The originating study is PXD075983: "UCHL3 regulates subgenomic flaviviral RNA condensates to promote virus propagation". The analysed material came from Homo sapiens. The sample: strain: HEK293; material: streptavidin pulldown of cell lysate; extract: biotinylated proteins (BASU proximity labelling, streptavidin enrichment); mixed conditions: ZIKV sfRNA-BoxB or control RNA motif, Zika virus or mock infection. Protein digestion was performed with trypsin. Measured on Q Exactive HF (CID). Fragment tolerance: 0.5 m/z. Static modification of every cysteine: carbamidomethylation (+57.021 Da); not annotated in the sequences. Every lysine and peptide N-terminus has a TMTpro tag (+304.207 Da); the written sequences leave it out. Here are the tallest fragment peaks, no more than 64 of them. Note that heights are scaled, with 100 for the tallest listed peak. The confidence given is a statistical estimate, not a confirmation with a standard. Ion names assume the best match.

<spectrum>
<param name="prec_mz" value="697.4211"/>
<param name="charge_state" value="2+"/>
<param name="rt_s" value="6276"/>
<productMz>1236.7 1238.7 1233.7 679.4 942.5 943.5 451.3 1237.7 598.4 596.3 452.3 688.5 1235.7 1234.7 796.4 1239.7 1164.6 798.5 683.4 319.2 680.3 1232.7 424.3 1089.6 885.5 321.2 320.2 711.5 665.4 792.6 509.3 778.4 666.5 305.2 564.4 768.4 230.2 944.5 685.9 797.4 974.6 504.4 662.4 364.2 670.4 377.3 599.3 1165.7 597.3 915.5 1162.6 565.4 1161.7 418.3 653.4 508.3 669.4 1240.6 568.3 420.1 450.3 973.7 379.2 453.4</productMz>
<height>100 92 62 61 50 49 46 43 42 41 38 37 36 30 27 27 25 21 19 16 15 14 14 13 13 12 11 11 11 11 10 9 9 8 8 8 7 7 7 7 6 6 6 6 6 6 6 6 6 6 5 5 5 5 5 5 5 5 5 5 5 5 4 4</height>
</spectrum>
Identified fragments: y6 (942.5), y1 (451.3), y2 (598.4), b3 (596.3), prec-H2O++ (688.5), b5 (796.4), y4 (798.5), b4 (683.4), a1 (424.3), y5 (885.5), y3 (711.5), b4-H2O (665.4), b2 (509.3), b5-H2O (778.4), a5 (768.4), b5 M+1 (797.4), y2 M+1 (599.3), b3 M+1 (597.3), a6 (915.5), a3 (568.3)
Matches:
* FGSSLFK	0.99
Chemical formula: C54[13C]14H106N10[15N]4O16 | Taxon: Homo sapiens | Measured neutral mass: 1392.828 Da